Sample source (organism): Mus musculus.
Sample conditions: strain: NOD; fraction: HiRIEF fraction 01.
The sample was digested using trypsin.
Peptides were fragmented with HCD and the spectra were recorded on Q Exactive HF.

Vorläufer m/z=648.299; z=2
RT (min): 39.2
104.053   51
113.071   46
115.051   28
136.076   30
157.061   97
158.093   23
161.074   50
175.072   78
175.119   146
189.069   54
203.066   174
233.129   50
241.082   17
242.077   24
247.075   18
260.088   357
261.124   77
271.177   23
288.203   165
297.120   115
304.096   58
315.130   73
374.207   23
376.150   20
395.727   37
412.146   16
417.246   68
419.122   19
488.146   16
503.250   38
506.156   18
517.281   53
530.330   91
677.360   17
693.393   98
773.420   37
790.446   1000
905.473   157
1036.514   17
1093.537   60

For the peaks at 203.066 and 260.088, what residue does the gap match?
Gap 57.022: glycine (G), residue mass 57.021.

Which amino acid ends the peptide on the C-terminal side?
That is arginine (R).

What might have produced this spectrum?
1) SDGMDPYIELR, probability 99%

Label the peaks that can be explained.
  104.05 Imm-M
  136.08 Imm-Y
  158.09 y1-NH3
  161.07 internal GM-CO
  175.07 a2
  175.12 y1
  189.07 internal GM
  203.07 b2
  233.13 internal PY-CO
  242.08 b3-H2O
  247.08 internal MD
  260.09 b3
  261.12 internal PY
  271.18 y2-NH3
  288.20 y2
  304.10 internal DGM
  374.21 internal PYI
  376.15 internal DPY
  395.73 y6++
  417.25 y3
  419.12 internal DGMD
  488.15 b5-H2O
  503.25 internal PYIE
  506.16 b5
  530.33 y4
  693.39 y5
  773.42 y6-NH3
  790.45 y6
  905.47 y7
  1036.51 y8
  1093.54 y9

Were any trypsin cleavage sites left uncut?
The peptide contains none.